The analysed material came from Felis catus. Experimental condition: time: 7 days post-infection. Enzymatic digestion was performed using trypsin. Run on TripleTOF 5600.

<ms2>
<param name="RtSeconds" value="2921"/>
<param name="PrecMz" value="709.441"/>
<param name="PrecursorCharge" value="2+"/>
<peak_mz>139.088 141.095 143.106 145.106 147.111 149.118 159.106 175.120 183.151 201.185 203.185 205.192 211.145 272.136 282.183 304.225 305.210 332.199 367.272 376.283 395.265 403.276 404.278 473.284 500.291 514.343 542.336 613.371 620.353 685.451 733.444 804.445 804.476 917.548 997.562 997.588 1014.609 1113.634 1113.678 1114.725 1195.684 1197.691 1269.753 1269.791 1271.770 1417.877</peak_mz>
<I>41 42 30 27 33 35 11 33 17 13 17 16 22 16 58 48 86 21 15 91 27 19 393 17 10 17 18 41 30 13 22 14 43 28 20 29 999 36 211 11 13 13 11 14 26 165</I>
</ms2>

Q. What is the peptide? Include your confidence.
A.
1. (itraq8)-VPLALFALNR, 99%

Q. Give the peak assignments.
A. 175.120: y1; 473.284: y4; 620.353: y5; 733.444: y6; 804.476: y7; 917.548: y8; 1014.609: y9; 404.278: b1; 685.451: b4; 272.136: y2-NH3; 997.588: y9-NH3; 376.283: a1; 1417.877: p; 183.151: internal-PL-CO; 211.145: internal-PL; 282.183: internal-PLA; 332.199: internal-ALF; 395.265: internal-PLAL; 542.336: internal-PLALF; 613.371: internal-PLALFA; 305.210: whole tag

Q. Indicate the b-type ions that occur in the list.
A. b1 and b4.

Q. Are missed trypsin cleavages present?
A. No.